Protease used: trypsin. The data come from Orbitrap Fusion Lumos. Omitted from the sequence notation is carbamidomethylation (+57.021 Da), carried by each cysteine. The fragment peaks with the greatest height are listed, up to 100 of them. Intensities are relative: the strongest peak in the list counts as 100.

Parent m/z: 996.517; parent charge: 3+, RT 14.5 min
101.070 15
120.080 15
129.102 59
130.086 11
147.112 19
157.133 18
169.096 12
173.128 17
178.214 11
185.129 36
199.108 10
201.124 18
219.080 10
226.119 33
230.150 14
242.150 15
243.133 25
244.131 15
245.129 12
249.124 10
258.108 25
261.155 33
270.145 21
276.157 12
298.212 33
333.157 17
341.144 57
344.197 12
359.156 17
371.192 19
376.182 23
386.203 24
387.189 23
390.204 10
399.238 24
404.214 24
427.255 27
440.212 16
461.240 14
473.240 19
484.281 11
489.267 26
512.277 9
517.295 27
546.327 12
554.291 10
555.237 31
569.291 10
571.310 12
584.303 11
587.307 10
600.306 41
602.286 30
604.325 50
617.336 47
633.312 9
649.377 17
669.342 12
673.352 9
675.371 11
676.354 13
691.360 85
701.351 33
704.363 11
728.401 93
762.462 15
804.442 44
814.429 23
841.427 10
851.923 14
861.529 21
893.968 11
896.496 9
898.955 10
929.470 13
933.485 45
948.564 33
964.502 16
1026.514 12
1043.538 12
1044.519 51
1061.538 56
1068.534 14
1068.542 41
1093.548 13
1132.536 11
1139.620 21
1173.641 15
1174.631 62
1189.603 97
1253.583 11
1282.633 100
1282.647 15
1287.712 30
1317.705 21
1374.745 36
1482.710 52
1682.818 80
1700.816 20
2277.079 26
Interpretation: RLESNKPAGDVDMSLSLLQEISSLQEK [very strong, 99%]
Modifications: none; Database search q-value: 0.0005; Precursor neutral mass: 2986.529 Da
Peak assignments:
ion	m/z
y1+	147.11
y2+	276.16
y3+	404.21
y4+	517.30
y5+	604.33
y6+	691.36
y7+	804.44
y8+	933.49
y9+	1061.54
y10+	1174.63
y11+	1287.71
y12+	1374.75
b3+	399.24
b5+	600.31
b6+	728.40
b8+	896.50
b10+	1068.54
b11++	584.30
b12+	1282.63
b16+	1700.82
y1-H2O+	129.10
y1-NH3+	130.09
y3-H2O+	386.20
y3-NH3+	387.19
y5-NH3+	587.31
y6-H2O+	673.35
y9-H2O+	1043.54
y9-NH3+	1044.52
b12-NH3++	633.31
b14-H2O+	1482.71
b16-H2O+	1682.82
b17-NH3++	898.96
PA internal	169.10
SL-CO internal	173.13
SL internal	201.12
MS internal	219.08
PAG internal	226.12
LQ internal	242.15
LE internal	243.13
QE internal	258.11
PAGD internal	341.14
LQE internal	371.19
PAGDV internal	440.21
PAGDVD internal	555.24
immonium Q	101.07